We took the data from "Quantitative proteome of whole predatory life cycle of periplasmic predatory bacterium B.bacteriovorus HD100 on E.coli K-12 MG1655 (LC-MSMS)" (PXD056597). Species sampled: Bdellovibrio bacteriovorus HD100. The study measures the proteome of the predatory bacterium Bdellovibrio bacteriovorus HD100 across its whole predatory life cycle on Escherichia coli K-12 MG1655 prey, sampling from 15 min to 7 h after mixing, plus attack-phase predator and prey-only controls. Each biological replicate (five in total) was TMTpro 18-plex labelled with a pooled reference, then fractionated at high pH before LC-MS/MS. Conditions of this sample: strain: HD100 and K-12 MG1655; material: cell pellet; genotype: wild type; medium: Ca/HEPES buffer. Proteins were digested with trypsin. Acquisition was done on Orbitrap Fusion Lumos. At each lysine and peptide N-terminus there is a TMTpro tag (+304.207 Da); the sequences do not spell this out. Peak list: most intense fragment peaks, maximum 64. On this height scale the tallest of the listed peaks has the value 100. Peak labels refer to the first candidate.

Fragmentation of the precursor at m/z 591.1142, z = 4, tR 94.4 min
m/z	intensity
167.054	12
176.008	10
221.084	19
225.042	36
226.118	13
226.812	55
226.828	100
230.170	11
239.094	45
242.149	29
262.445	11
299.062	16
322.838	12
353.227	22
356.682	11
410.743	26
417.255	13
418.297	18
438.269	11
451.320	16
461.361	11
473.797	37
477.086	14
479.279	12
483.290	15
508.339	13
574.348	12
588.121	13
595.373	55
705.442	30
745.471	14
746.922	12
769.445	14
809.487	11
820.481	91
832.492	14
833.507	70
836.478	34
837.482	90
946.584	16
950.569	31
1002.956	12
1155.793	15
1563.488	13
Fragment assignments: internal LAG at 242.149; y5(2+) at 410.743; y1 at 451.320; b2 at 479.279; y2 at 508.339; b3-H2O at 574.348; y3 at 595.373; b4 at 705.442; y5 at 820.481; b5 at 833.507; b6 at 946.584
Top candidate: SSLLQILAGLQIPQSGK (confidence 0.99)
Modified residues: only the fixed ones
Molecular formula: C94[13C]14H187N23[15N]4O30
Backbone bonds with an ion: 8 of 16
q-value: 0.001
Organism: Bdellovibrio bacteriovorus
Precursor neutral mass: 2360.428 Da
Order not shown by the fragments: S1-S2, L7-I12, P13-Q14